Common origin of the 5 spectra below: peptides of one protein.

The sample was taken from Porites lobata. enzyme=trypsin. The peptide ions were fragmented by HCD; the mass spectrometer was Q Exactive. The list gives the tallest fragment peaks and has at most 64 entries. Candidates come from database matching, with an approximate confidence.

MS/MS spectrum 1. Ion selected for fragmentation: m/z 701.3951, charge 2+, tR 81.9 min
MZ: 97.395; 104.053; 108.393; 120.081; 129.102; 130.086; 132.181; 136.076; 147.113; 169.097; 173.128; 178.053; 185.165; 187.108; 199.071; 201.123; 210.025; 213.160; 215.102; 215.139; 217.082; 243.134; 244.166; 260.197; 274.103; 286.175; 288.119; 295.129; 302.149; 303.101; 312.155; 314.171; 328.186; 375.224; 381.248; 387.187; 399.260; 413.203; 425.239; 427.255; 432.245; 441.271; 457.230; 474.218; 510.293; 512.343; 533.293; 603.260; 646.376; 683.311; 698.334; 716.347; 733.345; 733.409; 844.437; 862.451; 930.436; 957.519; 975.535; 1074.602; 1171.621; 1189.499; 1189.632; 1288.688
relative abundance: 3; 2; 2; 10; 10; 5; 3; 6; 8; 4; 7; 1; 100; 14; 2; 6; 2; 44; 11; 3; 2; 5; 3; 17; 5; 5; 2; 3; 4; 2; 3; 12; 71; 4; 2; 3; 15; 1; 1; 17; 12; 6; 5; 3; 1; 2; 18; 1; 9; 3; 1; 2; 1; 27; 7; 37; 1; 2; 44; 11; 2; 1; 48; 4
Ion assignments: y1+ 147.113, y2+ 260.197, y3+ 375.224, y4+ 432.245, y5+ 533.293, y6+ 646.376, y7+ 733.409, y8+ 862.451, y9+ 975.535, y10+ 1074.602, y11+ 1189.632, y12+ 1288.688, b2+ 213.160, b3+ 328.186, b4+ 427.255, y1-H2O+ 129.102, y1-NH3+ 130.086, y8-H2O+ 844.437, y9-H2O+ 957.519, y11-H2O+ 1171.621, a2+ 185.165, a4+ 399.260, SL-CO internal 173.128, VD-CO internal 187.108, ES-H2O internal 199.071, SL internal 201.123, VD internal 215.102, LT internal 215.139, ES internal 217.082, LE internal 243.134, TGD internal 274.103, VDV internal 314.171, LTGD internal 387.187, DVLE internal 457.230
Peptide: IVDVLESLTGDLK, 99%

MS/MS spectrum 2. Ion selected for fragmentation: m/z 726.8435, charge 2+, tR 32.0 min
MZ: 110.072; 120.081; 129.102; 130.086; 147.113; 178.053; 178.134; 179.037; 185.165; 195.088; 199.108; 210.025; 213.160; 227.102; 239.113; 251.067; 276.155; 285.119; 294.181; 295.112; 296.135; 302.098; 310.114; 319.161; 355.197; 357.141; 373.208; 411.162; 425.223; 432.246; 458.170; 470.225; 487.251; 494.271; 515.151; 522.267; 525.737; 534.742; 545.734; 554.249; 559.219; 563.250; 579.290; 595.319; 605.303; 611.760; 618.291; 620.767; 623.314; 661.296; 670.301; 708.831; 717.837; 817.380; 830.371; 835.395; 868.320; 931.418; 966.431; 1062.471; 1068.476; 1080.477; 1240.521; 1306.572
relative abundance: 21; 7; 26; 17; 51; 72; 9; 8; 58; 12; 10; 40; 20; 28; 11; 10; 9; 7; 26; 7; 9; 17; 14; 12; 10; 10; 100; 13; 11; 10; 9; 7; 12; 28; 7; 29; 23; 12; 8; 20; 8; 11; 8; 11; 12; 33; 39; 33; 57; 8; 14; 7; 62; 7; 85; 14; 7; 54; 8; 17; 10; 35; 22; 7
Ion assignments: y1+ 147.113, y2+ 276.155, y3+ 373.208, y4+ 487.251, y5+ 618.291, y7+ 830.371, y8+ 931.418, y9+ 1068.476, y9++ 534.742, y10++ 563.250, y11+ 1240.521, y11++ 620.767, y12++ 670.301, b2+ 213.160, b5+ 522.267, b6+ 623.314, b8+ 835.395, b9+ 966.431, b10+ 1080.477, b12+ 1306.572, y1-H2O+ 129.102, y1-NH3+ 130.086, y3-H2O+ 355.197, y4-NH3+ 470.225, y9-H2O++ 525.737, y10-H2O++ 554.249, y11-H2O++ 611.760, y12-H2O++ 661.296, b6-H2O+ 605.303, b8-H2O+ 817.380, b10-H2O+ 1062.471, a2+ 185.165, a5+ 494.271, a6+ 595.319, precursor-H2O++ 717.837, GH internal 195.088, TP internal 199.108, PE internal 227.102, HT internal 239.113, GHT internal 296.135, DGH internal 310.114, DGHT internal 411.162, PDMN internal 458.170, imm H 110.072
Peptide: LVDGHTPDMNPEK, 99%

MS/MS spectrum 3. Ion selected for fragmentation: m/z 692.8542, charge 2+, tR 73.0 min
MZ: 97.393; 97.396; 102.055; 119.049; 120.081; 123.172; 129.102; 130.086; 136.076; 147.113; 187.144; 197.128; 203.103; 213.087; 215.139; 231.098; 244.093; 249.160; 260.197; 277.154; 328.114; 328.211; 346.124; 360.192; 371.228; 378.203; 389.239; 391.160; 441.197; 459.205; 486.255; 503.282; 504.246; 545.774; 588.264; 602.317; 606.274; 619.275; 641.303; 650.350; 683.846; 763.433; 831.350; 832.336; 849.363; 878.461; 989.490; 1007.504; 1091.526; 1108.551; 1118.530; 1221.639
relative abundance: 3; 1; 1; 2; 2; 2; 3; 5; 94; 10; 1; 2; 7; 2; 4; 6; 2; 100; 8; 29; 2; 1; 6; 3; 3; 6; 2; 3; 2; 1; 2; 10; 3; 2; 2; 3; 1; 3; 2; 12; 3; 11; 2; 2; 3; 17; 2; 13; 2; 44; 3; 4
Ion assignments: y1+ 147.113, y2+ 260.197, y3+ 389.239, y4+ 503.282, y5+ 650.350, y6+ 763.433, y7+ 878.461, y8+ 1007.504, y9+ 1108.551, y10+ 1221.639, b2+ 277.154, b3+ 378.203, y1-H2O+ 129.102, y1-NH3+ 130.086, y3-H2O+ 371.228, y4-NH3+ 486.255, y8-H2O+ 989.490, y9-NH3+ 1091.526, y9-H2O++ 545.774, y10-H2O++ 602.317, b3-H2O+ 360.192, a2+ 249.160, precursor-H2O++ 683.846, LT-CO internal 187.144, LT-H2O internal 197.128, TE-CO internal 203.103, TE-H2O internal 213.087, LT internal 215.139, TE internal 231.098, NE internal 244.093, TED-H2O internal 328.114, TED internal 346.124, FNE internal 391.160, LTED internal 459.205, LFNE internal 504.246, imm E 102.055, imm F 120.081, imm Y 136.076
Peptide: YLTEDLFNELK, 99%

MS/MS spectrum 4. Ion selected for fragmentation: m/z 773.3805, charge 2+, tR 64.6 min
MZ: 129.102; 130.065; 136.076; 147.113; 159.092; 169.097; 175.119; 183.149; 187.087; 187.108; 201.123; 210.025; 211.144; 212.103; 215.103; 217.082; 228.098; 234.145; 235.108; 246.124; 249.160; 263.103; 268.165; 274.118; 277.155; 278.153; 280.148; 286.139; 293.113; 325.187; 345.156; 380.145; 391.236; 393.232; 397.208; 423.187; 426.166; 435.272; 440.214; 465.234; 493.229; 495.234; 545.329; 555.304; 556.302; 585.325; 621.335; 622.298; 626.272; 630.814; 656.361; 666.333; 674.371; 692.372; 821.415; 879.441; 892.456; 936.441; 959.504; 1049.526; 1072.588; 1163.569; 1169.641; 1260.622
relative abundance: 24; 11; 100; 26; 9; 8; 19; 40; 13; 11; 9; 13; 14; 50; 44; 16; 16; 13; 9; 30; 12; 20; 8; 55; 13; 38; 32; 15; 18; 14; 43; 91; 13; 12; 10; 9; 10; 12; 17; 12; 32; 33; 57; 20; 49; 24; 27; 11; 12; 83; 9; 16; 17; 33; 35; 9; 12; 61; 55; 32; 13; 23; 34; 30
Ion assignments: y1+ 175.119, y3+ 435.272, y5+ 621.335, y6+ 692.372, y7+ 821.415, y8+ 936.441, y9+ 1049.526, y10+ 1163.569, y11+ 1260.622, y11++ 630.814, y12++ 666.333, b2+ 215.103, b3+ 286.139, y11-NH3++ 622.298, a2+ 187.108, PNL internal 325.187, PNLD internal 440.214
Peptide: VDAPNLDEAGEFIR, 99%

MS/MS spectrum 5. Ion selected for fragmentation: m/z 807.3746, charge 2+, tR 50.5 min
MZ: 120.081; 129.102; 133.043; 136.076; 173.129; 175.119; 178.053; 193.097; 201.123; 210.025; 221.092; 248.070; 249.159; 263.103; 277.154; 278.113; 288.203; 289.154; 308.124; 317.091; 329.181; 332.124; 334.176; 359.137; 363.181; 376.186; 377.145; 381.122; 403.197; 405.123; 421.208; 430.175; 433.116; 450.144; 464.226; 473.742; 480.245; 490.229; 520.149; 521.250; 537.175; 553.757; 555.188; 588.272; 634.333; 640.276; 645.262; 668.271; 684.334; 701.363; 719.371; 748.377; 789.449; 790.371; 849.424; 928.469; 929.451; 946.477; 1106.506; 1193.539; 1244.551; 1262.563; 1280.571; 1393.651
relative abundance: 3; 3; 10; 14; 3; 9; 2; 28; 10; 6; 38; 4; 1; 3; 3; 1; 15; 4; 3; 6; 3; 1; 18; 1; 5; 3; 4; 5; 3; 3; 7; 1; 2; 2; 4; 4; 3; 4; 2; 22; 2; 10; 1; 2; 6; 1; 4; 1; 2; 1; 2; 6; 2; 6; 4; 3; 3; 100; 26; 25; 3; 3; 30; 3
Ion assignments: y1+ 175.119, y3+ 363.181, y4+ 464.226, y5+ 521.250, y6+ 634.333, y7+ 748.377, y8+ 849.424, y9+ 946.477, y9++ 473.742, y10+ 1106.506, y10++ 553.757, y11+ 1193.539, y12+ 1280.571, y13+ 1393.651, b2+ 221.092, b3+ 334.176, b4+ 421.208, b6+ 668.271, y9-H2O+ 928.469, y9-NH3+ 929.451, y11-H2O++ 588.272, y12-H2O+ 1262.563, b4-H2O+ 403.197, b5-H2O+ 490.229, a2+ 193.097, a6+ 640.276, LS-CO internal 173.129, LS internal 201.123, SC(+57.02) internal 248.070, YL-CO internal 249.159, YL internal 277.154, TNL internal 329.181, C(+57.02)PT internal 359.137, imm C(cam) 133.043, imm Y 136.076
Peptide: GYLSSC(+57.02)PTNLGTGMR, 99%

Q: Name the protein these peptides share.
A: Arginine kinase (PLOB_00011078, A0ABN8QZ33).

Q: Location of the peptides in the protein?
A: LVDGHTPDMNPEK (137-149), IVDVLESLTGDLK (194-206), GYLSSCPTNLGTGMR (308-322), YLTEDLFNELK (424-434), VDAPNLDEAGEFIR (502-515).

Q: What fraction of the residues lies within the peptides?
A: 9% coverage, from 66 of 757 residues.